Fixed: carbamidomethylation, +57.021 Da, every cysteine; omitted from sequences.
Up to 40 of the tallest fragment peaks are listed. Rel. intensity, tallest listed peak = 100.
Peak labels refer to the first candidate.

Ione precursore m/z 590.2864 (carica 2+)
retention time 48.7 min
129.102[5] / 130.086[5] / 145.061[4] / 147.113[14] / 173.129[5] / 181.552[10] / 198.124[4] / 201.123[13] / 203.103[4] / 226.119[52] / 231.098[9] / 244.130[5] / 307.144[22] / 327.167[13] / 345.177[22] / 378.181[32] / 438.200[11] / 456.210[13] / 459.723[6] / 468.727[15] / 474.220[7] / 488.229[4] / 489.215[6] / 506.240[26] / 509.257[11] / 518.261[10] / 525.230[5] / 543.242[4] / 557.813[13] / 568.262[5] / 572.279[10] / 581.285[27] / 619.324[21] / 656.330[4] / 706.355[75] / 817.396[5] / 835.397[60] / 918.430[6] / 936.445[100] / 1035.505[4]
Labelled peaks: y_1 = 147.113, y_2 = 307.144, y_3 = 378.181, y_4 = 506.240, y_5 = 619.324, y_6 = 706.355, y_7 = 835.397, y_8 = 936.445, y_8(2+) = 468.727, y_9 = 1035.505, y_9(2+) = 518.261, b_2 = 145.061, b_3 = 244.130, b_4 = 345.177, b_5 = 474.220, y_1-H2O = 129.102, y_1-NH3 = 130.086, y_4-H2O = 488.229, y_4-NH3 = 489.215, y_8-H2O = 918.430, y_8-H2O(2+) = 459.723, y_9-H2O(2+) = 509.257, b_3-H2O = 226.119, b_4-H2O = 327.167, b_5-H2O = 456.210, b_6-H2O = 543.242, b_7-H2O = 656.330, p-H2O(2+) = 581.285, int VT-CO = 173.129, int VT = 201.123, int TE-CO = 203.103, int TE = 231.098
Top candidate: GSVTESLQACK
Reliability: 50%
Alternatives: GSVTESIQACK (50%)
Mass alone cannot separate the I and L versions.
Measured neutral mass: 1178.558 Da

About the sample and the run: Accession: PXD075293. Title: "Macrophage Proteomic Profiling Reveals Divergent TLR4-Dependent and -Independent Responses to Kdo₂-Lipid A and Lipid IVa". The sample analysed here came from Mus musculus. Protease: trypsin. Instrument = LTQ Orbitrap Elite; fragmentation = HCD.